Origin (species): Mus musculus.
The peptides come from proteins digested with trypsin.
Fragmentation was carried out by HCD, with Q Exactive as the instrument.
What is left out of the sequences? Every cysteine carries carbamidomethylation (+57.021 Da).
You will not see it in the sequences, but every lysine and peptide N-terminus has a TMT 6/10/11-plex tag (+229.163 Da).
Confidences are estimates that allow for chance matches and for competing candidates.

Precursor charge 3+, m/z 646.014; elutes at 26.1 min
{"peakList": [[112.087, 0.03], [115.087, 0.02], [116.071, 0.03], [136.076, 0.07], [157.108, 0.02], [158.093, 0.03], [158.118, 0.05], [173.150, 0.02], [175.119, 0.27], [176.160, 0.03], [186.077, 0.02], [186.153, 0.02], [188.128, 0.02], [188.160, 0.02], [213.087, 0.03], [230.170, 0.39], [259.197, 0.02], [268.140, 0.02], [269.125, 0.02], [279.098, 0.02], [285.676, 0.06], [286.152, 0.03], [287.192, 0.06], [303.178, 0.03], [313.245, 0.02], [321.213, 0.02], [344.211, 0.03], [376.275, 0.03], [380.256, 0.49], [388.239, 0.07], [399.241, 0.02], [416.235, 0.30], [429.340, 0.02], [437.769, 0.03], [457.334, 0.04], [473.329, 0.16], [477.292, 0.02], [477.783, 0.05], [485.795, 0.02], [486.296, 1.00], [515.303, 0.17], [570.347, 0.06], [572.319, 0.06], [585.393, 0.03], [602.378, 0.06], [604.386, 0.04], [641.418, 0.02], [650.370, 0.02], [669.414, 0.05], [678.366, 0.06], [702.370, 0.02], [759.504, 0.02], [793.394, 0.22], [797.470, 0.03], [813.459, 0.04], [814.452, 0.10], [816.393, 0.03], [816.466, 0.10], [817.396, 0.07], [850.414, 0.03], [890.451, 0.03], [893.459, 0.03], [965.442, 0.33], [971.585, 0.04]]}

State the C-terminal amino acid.
R, arginine.

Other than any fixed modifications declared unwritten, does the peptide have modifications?
Negative.

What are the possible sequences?
GEVYDGDPDKVQR
Probability correct: 99%

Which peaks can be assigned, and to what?
175.12 is y1 | 303.18 is y2 | 759.50 is y4 | 380.26 is y4^2 | 437.77 is y5^2 | 971.59 is y6 | 486.30 is y6^2 | 572.32 is y8^2 | 287.19 is b1 | 416.24 is b2 | 515.30 is b3 | 678.37 is b4 | 793.39 is b5 | 850.41 is b6 | 965.44 is b7 | 157.11 is y1-H2O | 158.09 is y1-NH3 | 286.15 is y2-NH3 | 477.29 is y6-H2O^2 | 477.78 is y6-NH3^2 | 259.20 is a1 | 388.24 is a2 | 650.37 is a4 | 213.09 is internal-DP | 279.10 is internal-YD | 429.34 is internal-KV-CO | 457.33 is internal-KV | 570.35 is internal-PDK | 585.39 is internal-KVQ | 669.41 is internal-PDKV | 797.47 is internal-PDKVQ | 112.09 is immonium R-NH3 | 136.08 is immonium Y | 230.17 is whole tag

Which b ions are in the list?
b1, b2, b3, b4, b5, b6 and b7.

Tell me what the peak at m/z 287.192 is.
Identity of m/z 287.192: b1 - the first residue (G), charge 1+.